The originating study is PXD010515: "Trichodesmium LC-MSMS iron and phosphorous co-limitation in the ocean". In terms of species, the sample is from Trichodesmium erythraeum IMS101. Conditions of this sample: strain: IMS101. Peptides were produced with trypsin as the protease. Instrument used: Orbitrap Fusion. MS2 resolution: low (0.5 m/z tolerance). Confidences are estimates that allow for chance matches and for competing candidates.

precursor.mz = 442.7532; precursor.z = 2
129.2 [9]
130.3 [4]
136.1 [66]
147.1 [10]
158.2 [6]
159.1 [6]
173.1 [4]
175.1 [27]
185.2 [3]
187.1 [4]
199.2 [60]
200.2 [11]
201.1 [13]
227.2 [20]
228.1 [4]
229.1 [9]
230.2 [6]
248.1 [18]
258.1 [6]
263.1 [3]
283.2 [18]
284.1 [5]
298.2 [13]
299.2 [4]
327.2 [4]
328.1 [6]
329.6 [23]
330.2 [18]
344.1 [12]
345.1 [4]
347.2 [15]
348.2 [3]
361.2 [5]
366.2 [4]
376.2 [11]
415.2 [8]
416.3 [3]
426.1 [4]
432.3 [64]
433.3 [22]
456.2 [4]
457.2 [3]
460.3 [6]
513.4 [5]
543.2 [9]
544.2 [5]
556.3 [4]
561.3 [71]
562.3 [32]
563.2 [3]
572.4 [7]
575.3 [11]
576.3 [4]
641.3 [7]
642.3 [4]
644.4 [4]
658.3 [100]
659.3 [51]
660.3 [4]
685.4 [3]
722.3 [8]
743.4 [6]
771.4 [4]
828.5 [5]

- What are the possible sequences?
  ILPEAWR
P(correct): 99%

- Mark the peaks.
  158.2 y_1-NH3, 175.1 y_1, 199.2 a_2, 227.2 b_2, 329.6 y_5^2, 344.1 y_2-NH3, 361.2 y_2, 415.2 y_3-NH3, 432.3 y_3, 433.3 y_3 M+1, 543.2 y_4-H2O, 561.3 y_4, 562.3 y_4 M+1, 641.3 y_5-NH3, 658.3 y_5, 659.3 y_5 M+1, 771.4 y_6

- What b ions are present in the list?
  b2.

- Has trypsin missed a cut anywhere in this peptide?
  The peptide contains none.

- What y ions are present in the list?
  y1, y2, y3, y4, y5 and y6.

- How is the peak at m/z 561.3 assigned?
  The annotation at m/z 561.3 is y_4, which stands for the last 4 residues (EAWR), charge 1+.